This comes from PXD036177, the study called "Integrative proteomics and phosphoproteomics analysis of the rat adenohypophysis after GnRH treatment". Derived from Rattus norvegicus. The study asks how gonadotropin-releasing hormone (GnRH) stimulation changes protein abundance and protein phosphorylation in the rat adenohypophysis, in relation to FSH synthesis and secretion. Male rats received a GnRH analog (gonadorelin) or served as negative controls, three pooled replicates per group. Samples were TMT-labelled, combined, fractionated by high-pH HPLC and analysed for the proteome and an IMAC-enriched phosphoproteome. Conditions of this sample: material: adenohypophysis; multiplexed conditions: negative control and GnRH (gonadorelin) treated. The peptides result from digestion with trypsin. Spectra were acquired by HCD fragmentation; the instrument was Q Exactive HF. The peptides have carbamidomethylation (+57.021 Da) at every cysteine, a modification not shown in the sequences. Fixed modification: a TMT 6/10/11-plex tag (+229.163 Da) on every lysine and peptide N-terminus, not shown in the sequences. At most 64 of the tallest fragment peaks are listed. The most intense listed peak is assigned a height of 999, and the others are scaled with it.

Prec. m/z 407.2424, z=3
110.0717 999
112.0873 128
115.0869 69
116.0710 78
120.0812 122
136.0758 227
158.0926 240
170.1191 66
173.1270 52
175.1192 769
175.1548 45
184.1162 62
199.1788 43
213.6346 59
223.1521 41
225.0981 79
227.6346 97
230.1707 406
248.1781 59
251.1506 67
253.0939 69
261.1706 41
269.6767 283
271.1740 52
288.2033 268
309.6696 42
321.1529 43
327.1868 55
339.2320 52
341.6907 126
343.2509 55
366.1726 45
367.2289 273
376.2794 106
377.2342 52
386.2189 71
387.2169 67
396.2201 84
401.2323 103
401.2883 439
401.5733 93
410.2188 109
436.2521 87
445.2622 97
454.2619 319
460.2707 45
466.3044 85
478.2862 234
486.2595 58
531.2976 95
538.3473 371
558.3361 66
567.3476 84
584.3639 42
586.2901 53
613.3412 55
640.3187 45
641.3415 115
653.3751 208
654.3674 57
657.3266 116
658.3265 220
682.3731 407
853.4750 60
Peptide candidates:
1. HSLDHLLR	very strong, 99%
Modified residues: only the fixed ones
Calculated monoisotopic mass: 1218.7036 Da
Precursor mass error: +1.5 ppm
Matched intensity: 66%
Backbone bonds with an ion: 7 of 7
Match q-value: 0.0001
Species: Rattus norvegicus
Measured neutral mass: 1218.705 Da
Stretches of unproven order: none
Ion assignments:
110.0717,immonium H
112.0873,immonium R-NH3
158.0926,y1-NH3
175.1192,y1
184.1162,b1²⁺
225.0981,internal-DH-CO
227.6346,b2²⁺
230.1707,whole tag
251.1506,internal-HL
253.0939,internal-DH
269.6767,y4²⁺
271.1740,y2-NH3
288.2033,y2
327.1868,y5²⁺
339.2320,a1
341.6907,b4²⁺
367.2289,b1
401.2883,y3
410.2188,b5²⁺
436.2521,b2-H2O
454.2619,b2
538.3473,y4
567.3476,b3
653.3751,y5
682.3731,b4